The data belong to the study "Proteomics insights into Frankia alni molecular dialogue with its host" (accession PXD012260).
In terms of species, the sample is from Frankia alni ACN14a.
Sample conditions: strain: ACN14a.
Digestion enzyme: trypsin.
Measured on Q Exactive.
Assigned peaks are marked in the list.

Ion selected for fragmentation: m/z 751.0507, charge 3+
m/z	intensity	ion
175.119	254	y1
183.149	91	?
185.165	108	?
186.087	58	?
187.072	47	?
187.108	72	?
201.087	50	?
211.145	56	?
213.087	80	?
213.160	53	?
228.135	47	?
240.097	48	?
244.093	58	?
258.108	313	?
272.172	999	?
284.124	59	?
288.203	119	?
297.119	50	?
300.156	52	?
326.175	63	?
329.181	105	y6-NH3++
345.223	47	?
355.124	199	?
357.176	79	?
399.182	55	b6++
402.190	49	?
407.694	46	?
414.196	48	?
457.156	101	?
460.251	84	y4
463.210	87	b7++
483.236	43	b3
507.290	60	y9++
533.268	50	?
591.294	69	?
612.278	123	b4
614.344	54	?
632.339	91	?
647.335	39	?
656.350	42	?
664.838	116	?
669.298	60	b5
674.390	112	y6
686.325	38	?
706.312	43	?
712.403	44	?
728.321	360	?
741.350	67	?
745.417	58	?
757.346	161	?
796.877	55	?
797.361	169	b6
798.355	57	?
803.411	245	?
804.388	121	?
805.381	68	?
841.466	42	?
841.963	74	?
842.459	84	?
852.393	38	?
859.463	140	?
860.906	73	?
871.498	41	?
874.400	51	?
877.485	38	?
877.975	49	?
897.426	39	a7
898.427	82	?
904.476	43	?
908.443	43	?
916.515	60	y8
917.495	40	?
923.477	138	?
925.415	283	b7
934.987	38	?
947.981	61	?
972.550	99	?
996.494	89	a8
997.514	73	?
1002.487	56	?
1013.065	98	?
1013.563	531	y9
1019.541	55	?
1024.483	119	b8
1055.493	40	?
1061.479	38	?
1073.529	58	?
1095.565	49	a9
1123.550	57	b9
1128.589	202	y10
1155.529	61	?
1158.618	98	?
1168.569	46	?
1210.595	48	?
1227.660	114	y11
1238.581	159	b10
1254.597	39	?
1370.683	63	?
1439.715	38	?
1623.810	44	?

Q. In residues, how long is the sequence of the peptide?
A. It contains 19 residues.

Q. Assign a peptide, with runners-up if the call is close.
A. RYYEGQQVVDPIETLAVDR
Confidence: very strong
Other possibilities: none found
Likely also present: AADVGADLVGKVEQGIPEDDPR, charge 3, m/z 751.05; its peaks: 258.108 [b3], 272.172 [y2], 357.176 [b4], 414.196 [b5], 728.321 [y6], 898.427 [y8], 1155.529 [y10], 1254.597 [y11], 1439.715 [y13]